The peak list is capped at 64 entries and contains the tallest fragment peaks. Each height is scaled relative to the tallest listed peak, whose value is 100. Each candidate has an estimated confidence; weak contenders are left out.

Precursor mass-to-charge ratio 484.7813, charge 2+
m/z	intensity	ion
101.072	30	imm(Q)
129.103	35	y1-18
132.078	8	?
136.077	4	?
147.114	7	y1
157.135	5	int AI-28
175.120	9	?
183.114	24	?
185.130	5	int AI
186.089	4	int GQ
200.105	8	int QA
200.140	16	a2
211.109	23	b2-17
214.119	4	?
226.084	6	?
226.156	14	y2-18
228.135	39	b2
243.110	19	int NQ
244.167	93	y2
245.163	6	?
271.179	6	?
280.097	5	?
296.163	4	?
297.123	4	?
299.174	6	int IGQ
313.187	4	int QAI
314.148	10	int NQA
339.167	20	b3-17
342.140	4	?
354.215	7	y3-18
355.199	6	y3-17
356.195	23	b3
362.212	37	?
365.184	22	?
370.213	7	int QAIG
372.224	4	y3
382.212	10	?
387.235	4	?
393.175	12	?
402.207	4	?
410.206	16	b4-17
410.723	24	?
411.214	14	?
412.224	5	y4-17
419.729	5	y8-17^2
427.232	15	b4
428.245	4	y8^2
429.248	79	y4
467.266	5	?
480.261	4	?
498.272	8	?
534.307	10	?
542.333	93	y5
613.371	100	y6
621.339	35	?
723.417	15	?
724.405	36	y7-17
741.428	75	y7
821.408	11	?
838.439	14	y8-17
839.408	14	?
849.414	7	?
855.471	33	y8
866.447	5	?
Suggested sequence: LNQAIGQPK
Reliability: 99%
Molecular formula: C42H73N13O13; Monoisotopic mass: 967.5451 Da; Source protein: Flagellar protein FliL (C3Y92_19880, A0A4P6HQG8); Residues: 178-186

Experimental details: Label-free proteomics of sulfate-reducing bacteria grown on different alcohols as electron donors, with lactate as a non-alcohol control, to identify the alcohol dehydrogenases and aldehyde oxidoreductases used. Desulfofundulus kuznetsovii TPOSR was grown on methanol, ethanol, propanediols, butanol, pentanol and heptanol, with and without cobalt and vitamin B12. Desulfofundulus australicum and Solidesulfovibrio carbinolicus were grown on methanol, ethanol and lactate, in biological triplicates. Digestion: trypsin. Mass spectrometer Orbitrap Exploris 480, fragmentation HCD.